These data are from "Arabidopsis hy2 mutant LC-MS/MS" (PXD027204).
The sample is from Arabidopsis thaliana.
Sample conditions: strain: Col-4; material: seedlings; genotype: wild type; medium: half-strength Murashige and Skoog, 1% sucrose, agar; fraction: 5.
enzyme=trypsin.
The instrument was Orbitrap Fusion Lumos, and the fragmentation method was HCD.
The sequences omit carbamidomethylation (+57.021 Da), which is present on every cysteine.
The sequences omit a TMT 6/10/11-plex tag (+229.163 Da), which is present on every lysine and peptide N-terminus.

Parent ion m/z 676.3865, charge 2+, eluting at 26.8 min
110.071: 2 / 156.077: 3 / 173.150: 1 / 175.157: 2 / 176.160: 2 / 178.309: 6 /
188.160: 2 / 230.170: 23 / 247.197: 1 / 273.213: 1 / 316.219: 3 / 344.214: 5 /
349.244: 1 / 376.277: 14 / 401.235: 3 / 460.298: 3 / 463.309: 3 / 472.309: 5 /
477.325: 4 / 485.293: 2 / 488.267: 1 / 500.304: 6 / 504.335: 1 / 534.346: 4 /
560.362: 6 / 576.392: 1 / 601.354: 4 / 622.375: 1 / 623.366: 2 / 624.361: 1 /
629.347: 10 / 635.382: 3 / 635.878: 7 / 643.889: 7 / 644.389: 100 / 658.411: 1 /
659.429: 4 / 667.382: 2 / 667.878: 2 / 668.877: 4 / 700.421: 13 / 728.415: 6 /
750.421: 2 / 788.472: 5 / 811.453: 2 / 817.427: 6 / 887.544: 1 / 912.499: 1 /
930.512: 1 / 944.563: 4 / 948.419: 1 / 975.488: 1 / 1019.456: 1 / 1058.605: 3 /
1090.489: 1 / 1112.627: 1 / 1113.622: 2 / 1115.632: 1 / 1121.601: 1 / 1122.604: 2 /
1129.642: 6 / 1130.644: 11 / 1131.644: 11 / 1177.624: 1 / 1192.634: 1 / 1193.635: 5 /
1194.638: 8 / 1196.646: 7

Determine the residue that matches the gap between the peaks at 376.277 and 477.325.
That is a gap of 101.048, so it matches threonine (T) (residue mass 101.048).

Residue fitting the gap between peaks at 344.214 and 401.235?
The gap equals 57.021 and corresponds to glycine (G), which has a residue mass of 57.021.

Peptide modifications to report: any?
Yes, it bears oxidation on M6.

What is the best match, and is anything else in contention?
  NGVEVM[Oxidation]TK 99%

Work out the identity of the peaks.
whole tag at 230.170, a1 at 316.219, b1 at 344.214, y1 at 376.277, b2 at 401.235, y2-17 at 460.298, a3 at 472.309, y2 at 477.325, b3 at 500.304, y3-64 at 560.362, a4 at 601.354, y3 at 624.361, b4 at 629.347, parent-64^2 at 644.389, y4-64 at 659.429, parent-18^2 at 667.382, parent-17^2 at 667.878, a5 at 700.421, b5 at 728.415, y5-64 at 788.472, b6-64 at 811.453, y6-64 at 887.544, b7-64 at 912.499, y7-64 at 944.563